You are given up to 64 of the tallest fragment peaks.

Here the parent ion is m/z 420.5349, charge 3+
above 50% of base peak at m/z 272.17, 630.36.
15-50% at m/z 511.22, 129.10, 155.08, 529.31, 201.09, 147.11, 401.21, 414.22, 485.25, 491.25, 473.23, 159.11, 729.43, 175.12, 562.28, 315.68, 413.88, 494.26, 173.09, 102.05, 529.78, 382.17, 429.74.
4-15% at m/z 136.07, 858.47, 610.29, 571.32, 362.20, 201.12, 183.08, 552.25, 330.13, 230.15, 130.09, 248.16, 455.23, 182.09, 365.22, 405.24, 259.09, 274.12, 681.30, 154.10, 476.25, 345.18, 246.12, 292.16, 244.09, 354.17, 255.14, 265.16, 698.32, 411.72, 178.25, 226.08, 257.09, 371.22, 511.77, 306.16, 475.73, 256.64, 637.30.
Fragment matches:
  147.11 y1
  248.16 y2
  362.20 y3
  491.25 y4
  246.12 y4²⁺
  562.28 y5
  292.16 b2
  455.23 b3
  698.32 b5
  129.10 y1-H2O
  130.09 y1-NH3
  230.15 y2-H2O
  345.18 y3-NH3
  173.09 y3-NH3²⁺
  473.23 y4-H2O
  552.25 b4-NH3
  681.30 b5-NH3
  330.13 internal EAE
  102.05 immonium E
  136.07 immonium Y
Rank 1: KYYNEAENTK (confident)
Molecular formula: C55H82N14O20
Intensity explained: 28%
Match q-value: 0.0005
Observed mass: 1258.583 Da
Stretches of unproven order: K1-Y2, N4-E5
Likely also present: QAAEEVTKEPR, 3+, precursor 419.89. Ions: y1 175.12, y2 272.17, y3 401.21, y4 529.31, y5 630.36, y6 729.43, y7 858.47

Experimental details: Recorded for this sample: organism: Saccharomyces cerevisiae. Digestion: trypsin. The fragments were produced by HCD.